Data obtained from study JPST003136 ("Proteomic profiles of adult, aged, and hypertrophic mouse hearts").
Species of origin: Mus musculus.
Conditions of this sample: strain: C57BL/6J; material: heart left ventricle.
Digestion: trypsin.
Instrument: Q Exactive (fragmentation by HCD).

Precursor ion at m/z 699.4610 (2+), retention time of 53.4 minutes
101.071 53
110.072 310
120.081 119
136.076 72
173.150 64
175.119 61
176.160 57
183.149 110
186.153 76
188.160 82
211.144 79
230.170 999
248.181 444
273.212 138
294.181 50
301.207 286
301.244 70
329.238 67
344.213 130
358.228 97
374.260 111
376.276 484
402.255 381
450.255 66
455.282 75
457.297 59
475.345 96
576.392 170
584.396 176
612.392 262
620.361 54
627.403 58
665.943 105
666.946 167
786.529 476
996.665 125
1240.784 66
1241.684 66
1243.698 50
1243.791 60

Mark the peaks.
230.170	whole tag
376.276	y1
786.529	y5
402.255	b2
301.207	b1
612.392	b4
584.396	a4
576.392	y3
273.212	a1
996.665	y7
374.260	a2
475.345	y2

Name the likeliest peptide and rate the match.
[+229.1629]-ATPIPITVK[+229.1629], probability 99%

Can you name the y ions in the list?
y1, y2, y3, y5 and y7.